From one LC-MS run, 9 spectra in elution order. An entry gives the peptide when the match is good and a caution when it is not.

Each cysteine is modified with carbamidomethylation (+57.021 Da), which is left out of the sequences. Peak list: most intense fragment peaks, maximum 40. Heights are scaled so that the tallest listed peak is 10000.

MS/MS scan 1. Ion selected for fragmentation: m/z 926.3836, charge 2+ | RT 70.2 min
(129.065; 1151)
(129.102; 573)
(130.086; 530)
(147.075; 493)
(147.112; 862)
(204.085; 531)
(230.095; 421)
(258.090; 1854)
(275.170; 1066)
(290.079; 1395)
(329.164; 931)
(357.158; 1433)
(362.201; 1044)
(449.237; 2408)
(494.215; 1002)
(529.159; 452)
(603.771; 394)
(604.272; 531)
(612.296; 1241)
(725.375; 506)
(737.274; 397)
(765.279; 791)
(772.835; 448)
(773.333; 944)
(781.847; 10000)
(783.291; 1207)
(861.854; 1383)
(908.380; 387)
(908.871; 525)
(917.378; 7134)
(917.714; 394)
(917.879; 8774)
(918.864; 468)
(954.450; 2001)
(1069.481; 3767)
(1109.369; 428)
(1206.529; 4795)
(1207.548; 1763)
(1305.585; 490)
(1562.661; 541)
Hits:
1) ECPCVHN[Deamidated]NDLYSSGAK, 95%
Elemental formula: C75H114N22O29S2; Mass error: -2.0 ppm; Explained intensity: 92%; Bond coverage: 12 of 15
Fragment annotation: 129.065 -> internal GA; 129.102 -> y1-18; 130.086 -> y1-17; 147.112 -> y1; 230.095 -> internal CP-28; 258.090 -> internal CP; 275.170 -> y3; 290.079 -> b2; 357.158 -> internal PCV; 362.201 -> y4; 449.237 -> y5; 494.215 -> internal PCVH; 529.159 -> b4-18; 603.771 -> y11^2; 604.272 -> y11^2 iso1; 612.296 -> y6; 725.375 -> y7; 737.274 -> b12-17^2; 765.279 -> b6-18; 772.835 -> y14-18^2; 773.333 -> y14-17^2; 781.847 -> y14^2; 783.291 -> b6; 861.854 -> y15^2; 917.378 -> prec-18^2; 917.879 -> prec-17^2; 954.450 -> y9; 1069.481 -> y10; 1109.369 -> b9-18; 1206.529 -> y11; 1305.585 -> y12; 1562.661 -> y14

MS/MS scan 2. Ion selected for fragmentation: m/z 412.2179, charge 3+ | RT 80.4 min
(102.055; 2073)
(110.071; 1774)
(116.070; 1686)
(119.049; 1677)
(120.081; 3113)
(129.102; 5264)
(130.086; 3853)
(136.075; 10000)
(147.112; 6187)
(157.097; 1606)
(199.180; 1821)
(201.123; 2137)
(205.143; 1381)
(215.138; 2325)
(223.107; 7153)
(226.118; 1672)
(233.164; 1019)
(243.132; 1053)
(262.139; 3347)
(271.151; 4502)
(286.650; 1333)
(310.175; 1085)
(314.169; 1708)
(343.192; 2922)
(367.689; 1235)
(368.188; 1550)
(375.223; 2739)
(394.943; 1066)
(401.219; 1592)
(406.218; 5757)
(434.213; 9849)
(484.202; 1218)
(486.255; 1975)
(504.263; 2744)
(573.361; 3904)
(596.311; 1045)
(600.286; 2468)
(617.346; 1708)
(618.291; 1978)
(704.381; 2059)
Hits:
1) RNYPSLELDK, 99%
Elemental formula: C54H87N15O18; Mass error: -2.8 ppm; Explained intensity: 65%; Bond coverage: 8 of 9
Fragment annotation: 102.055 -> immonium E; 129.102 -> y1-18; 130.086 -> y1-17; 136.075 -> immonium Y; 147.112 -> y1; 201.123 -> internal SL; 215.138 -> internal LE-28; 243.132 -> internal LE; 262.139 -> y2; 271.151 -> b2; 375.223 -> y3; 401.219 -> y7^2; 406.218 -> prec-18^3; 434.213 -> b3; 486.255 -> y4-18; 504.263 -> y4; 600.286 -> b5-18; 617.346 -> y5; 618.291 -> b5; 704.381 -> y6

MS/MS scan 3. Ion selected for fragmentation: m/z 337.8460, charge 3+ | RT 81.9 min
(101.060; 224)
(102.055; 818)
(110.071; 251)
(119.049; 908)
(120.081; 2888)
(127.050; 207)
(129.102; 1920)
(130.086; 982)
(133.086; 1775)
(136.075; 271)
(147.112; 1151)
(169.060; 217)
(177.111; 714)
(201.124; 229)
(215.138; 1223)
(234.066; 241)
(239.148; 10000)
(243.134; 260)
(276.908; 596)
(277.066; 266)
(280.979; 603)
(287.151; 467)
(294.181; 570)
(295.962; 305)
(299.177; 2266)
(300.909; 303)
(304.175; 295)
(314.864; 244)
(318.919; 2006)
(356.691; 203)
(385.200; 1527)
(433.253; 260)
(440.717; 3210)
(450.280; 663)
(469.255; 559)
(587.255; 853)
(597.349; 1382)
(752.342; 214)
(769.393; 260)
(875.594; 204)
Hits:
1) LEGDFRFK, 99%
Elemental formula: C47H70N12O13; Mass error: -2.3 ppm; Explained intensity: 48%; Bond coverage: 6 of 7
Fragment annotation: 102.055 -> immonium E; 120.081 -> immonium F; 129.102 -> y1-18; 130.086 -> y1-17; 147.112 -> y1; 215.138 -> a2; 243.134 -> b2; 294.181 -> y2; 299.177 -> y4^2; 304.175 -> internal FR; 356.691 -> y5^2; 385.200 -> y6^2; 433.253 -> y3-17; 440.717 -> y7-18^2; 450.280 -> y3; 597.349 -> y4; 769.393 -> y6

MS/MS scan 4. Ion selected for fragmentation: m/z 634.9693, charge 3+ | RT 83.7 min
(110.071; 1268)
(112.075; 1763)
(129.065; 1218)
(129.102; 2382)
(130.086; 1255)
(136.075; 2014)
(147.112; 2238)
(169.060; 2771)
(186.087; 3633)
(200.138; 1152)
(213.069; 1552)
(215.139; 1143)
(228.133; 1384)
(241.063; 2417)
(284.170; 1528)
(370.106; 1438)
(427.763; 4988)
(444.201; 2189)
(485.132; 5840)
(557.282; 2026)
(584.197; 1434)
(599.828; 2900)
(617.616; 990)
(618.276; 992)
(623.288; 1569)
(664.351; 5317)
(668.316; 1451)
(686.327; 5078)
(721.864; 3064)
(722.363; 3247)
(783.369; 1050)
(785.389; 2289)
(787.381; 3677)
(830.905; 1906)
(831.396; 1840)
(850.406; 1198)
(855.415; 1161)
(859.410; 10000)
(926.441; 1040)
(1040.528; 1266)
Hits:
1) GQGSMDEGTADERAPLIR, 90%
Elemental formula: C76H127N25O30S; Mass error: -2.1 ppm; Explained intensity: 45%; Bond coverage: 7 of 17
Fragment annotation: 169.060 -> b2-17; 186.087 -> b2; 427.763 -> y7^2; 599.828 -> y11^2; 664.351 -> y12^2; 721.864 -> y13^2; 722.363 -> y13^2 iso1; 787.381 -> y14^2; 830.905 -> y15^2; 850.406 -> y16-18^2; 859.410 -> y16^2

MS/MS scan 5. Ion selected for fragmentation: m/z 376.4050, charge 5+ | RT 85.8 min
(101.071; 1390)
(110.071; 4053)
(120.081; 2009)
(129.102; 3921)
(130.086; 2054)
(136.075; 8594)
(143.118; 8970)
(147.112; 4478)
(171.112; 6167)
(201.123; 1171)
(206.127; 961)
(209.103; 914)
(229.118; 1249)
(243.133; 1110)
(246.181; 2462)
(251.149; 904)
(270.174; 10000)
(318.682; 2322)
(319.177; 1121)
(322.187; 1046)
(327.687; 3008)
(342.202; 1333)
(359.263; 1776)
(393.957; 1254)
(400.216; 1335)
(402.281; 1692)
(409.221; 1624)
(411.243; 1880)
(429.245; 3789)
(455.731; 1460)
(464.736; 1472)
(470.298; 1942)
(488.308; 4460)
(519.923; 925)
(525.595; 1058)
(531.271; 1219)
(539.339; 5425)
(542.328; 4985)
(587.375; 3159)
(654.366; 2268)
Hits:
1) VAVNDAHLLQYN[Deamidated]HRVK, 90%
Elemental formula: C83H132N26O24; Mass error: -1.1 ppm; Explained intensity: 64%; Bond coverage: 7 of 15
Fragment annotation: 101.071 -> immonium Q; 110.071 -> immonium H; 129.102 -> y1-18; 130.086 -> y1-17; 136.075 -> immonium Y; 143.118 -> a2; 147.112 -> y1; 171.112 -> b2; 209.103 -> internal AH; 246.181 -> y2; 251.149 -> internal HL; 270.174 -> y4^2; 319.177 -> y5-17^2; 322.187 -> internal AHL; 327.687 -> y5^2; 402.281 -> y3; 409.221 -> y6^2; 464.736 -> y7-17^2; 539.339 -> y4; 654.366 -> y5

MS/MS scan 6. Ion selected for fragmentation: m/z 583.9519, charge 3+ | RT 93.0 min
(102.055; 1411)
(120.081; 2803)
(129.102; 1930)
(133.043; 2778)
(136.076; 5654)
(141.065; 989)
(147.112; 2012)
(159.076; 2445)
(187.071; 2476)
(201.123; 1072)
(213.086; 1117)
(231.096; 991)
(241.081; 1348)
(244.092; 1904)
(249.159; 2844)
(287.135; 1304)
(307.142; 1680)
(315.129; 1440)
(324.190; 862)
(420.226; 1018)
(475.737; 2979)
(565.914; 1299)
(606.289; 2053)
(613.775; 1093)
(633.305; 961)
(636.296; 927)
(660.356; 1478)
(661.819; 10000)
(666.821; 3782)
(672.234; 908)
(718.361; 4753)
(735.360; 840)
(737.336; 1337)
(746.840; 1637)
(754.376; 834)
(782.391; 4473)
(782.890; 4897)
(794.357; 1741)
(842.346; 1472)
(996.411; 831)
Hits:
1) GEGAIGSLDYTPEERR, 90%
Elemental formula: C73H116N22O28; Mass error: +0.5 ppm; Explained intensity: 53%; Bond coverage: 6 of 15
Fragment annotation: 102.055 -> immonium E; 136.076 -> immonium Y; 159.076 -> a2; 187.071 -> b2; 201.123 -> internal SL; 244.092 -> b3; 287.135 -> a4; 315.129 -> b4; 475.737 -> y7^2; 633.305 -> y10^2; 661.819 -> y11^2; 718.361 -> y12^2; 782.391 -> y14^2; 782.890 -> y14^2 iso1

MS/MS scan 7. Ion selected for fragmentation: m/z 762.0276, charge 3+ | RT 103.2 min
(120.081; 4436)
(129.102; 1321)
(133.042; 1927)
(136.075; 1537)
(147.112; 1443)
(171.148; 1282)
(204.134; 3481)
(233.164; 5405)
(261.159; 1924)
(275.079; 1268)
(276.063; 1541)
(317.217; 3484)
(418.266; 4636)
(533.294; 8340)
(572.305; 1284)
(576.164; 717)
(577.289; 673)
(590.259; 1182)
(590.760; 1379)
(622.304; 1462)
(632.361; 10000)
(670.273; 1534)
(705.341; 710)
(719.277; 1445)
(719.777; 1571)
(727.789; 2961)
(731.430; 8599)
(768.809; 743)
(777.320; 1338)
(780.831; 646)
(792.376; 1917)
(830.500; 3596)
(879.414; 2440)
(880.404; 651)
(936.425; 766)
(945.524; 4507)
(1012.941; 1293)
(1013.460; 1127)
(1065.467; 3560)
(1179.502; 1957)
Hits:
1) FLCRQSSGENCDVVVN[Deamidated]TLGK, 99%
Elemental formula: C94H154N28O34S2; Mass error: -0.6 ppm; Explained intensity: 90%; Bond coverage: 17 of 19
Fragment annotation: 120.081 -> immonium F; 129.102 -> y1-18; 133.042 -> immonium C(cam); 147.112 -> y1; 204.134 -> y2; 233.164 -> a2; 261.159 -> b2; 275.079 -> internal NC; 276.063 -> internal CD; 317.217 -> y3; 418.266 -> y4; 533.294 -> y5; 577.289 -> b4; 590.259 -> b10^2; 590.760 -> b10^2 iso1; 632.361 -> y6; 670.273 -> b11^2; 705.341 -> b5; 719.277 -> b12-17^2; 719.777 -> b12-17^2 iso1; 727.789 -> b12^2; 731.430 -> y7; 768.809 -> b13-17^2; 777.320 -> b13^2; 792.376 -> b6; 830.500 -> y8; 879.414 -> b7; 936.425 -> b8; 945.524 -> y9; 1065.467 -> b9; 1179.502 -> b10

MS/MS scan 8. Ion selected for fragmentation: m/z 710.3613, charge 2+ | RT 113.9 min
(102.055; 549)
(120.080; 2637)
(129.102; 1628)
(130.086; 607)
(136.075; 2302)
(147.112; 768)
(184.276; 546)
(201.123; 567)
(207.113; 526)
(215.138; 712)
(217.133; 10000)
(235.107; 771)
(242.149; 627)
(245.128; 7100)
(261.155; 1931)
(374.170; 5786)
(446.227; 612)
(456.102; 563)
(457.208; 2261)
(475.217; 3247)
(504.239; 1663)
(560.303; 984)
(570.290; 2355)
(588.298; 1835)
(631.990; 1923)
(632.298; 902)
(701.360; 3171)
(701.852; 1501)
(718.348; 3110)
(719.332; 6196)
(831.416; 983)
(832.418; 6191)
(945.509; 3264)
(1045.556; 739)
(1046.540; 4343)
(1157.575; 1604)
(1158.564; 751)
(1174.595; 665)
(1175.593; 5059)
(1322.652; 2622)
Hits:
1) PFETLLSQNQ[Deamidated]GGK, 50%
2) PFETLLSQN[Deamidated]QGGK, 45%
Fragment annotation (first sequence): 102.055 -> immonium E; 120.080 -> immonium F; 129.102 -> y1-18; 130.086 -> y1-17; 147.112 -> y1; 201.123 -> internal LS; 215.138 -> internal TL; 217.133 -> a2; 245.128 -> b2; 261.155 -> y3; 374.170 -> b3; 457.208 -> b4-18; 475.217 -> b4; 504.239 -> y5; 560.303 -> a5; 570.290 -> b5-18; 588.298 -> b5; 632.298 -> y6; 701.360 -> prec-18^2; 701.852 -> prec-17^2; 719.332 -> y7; 832.418 -> y8; 1046.540 -> y10; 1157.575 -> y11-18; 1158.564 -> y11-17; 1175.593 -> y11; 1322.652 -> y12

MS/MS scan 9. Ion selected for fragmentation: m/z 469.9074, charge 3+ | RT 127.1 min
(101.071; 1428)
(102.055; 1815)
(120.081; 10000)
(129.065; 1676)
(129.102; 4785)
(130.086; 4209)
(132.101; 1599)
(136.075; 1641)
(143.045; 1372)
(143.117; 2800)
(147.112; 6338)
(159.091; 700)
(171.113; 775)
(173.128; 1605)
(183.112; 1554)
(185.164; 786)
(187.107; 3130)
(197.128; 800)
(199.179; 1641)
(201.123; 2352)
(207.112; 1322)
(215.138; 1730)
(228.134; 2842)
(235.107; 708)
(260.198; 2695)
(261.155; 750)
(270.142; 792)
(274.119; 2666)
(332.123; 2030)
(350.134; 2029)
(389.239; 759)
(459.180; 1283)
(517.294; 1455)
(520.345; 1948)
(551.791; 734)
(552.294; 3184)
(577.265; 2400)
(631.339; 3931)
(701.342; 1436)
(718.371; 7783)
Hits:
1) AGVFSDLSNQELK, 99%
Elemental formula: C61H98N16O22; Mass error: -2.7 ppm; Explained intensity: 71%; Bond coverage: 9 of 12
Fragment annotation: 101.071 -> a2; 102.055 -> immonium E; 120.081 -> immonium F; 129.065 -> b2; 129.102 -> y1-18; 130.086 -> y1-17; 147.112 -> y1; 173.128 -> internal LS-28; 183.112 -> internal LS-18; 201.123 -> internal LS; 207.112 -> internal FS-28; 228.134 -> b3; 235.107 -> internal FS; 260.198 -> y2; 332.123 -> internal FSD-18; 350.134 -> internal FSD; 389.239 -> y3; 459.180 -> internal SNQE; 517.294 -> y4; 577.265 -> b6; 631.339 -> y5; 701.342 -> y6-17; 718.371 -> y6

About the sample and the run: Sample source (organism): Homo sapiens. The sample: material: colorectal tissue, microdissected cells (FFPE); clinical group: normal mucosa. Protein cleavage by trypsin. Fragmentation was done with HCD.